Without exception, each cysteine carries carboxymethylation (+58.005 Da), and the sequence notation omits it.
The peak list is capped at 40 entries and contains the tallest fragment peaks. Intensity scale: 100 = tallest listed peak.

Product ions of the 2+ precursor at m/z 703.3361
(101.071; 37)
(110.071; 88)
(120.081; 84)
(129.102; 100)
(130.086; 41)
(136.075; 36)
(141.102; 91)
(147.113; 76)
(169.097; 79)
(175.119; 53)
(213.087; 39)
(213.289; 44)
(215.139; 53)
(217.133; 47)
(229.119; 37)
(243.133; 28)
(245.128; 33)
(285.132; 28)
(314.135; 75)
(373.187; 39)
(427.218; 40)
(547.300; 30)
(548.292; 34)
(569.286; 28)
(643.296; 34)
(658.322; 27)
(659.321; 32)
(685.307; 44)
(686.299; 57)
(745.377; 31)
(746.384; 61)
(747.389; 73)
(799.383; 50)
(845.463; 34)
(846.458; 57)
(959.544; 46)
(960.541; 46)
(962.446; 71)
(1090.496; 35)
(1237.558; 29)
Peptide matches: {"APFQYTEGYTTK": "secure, 99%"}
Calculated mass: 1404.6561 Da | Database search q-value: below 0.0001 | Observed mass: 1404.658 Da | Residues whose order the peaks leave open: A1-P2, T6-E7, G8-T11
Interpreted peaks:
ion	m/z
y1-H2O	129.102
a2	141.102
imm F	120.081
b2	169.097
y1	147.113
y8	962.446
y7	799.383
y1-NH3	130.086
PFQ internal	373.187
imm Q	101.071
imm Y	136.075
y9	1090.496
y10	1237.558
y5	569.286

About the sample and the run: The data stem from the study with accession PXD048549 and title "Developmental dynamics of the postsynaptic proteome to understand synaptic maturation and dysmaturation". The study covers Callithrix jacchus and Mus musculus. Sample details: health: normal; time: adult; extract: postsynaptic density fraction. Proteolytic enzyme: trypsin. The fragmentation method was HCD, and the measurements were made on Q Exactive HF-X.